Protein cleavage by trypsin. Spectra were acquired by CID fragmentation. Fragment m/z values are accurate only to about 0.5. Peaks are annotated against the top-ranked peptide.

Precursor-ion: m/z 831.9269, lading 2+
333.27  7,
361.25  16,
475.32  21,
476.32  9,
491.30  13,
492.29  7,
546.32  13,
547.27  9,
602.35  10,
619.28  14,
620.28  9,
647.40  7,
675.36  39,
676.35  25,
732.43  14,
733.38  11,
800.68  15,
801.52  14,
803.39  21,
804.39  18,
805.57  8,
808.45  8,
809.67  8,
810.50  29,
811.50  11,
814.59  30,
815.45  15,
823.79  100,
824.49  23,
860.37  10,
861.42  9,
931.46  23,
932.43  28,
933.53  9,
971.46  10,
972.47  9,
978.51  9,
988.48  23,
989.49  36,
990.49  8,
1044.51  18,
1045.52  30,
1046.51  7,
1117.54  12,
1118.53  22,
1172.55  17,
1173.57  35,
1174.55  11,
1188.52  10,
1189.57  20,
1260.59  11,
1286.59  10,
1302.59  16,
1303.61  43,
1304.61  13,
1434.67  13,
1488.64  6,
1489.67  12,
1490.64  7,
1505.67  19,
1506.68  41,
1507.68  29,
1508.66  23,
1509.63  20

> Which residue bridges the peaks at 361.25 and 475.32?
Difference 114.07, in line with asparagine (N) (residue mass 114.04).

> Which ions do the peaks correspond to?
| m/z | ion |
|---|---|
| 491.30 | y4 |
| 619.28 | y5 |
| 732.43 | y6 |
| 860.37 | y7 |
| 988.48 | y8 |
| 1117.54 | y9 |
| 1188.52 | y10 |
| 1302.59 | y11 |
| 361.25 | b1 |
| 475.32 | b2 |
| 546.32 | b3 |
| 675.36 | b4 |
| 803.39 | b5 |
| 931.46 | b6 |
| 1044.51 | b7 |
| 1172.55 | b8 |
| 1488.64 | b11 |
| 602.35 | y5-NH3 |
| 971.46 | y8-NH3 |
| 333.27 | a1 |
| 647.40 | a4 |
| 823.79 | p-NH3++ |

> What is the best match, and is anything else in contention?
{"[TMT6plex]-MNAEQQLQSTQR": "secure"}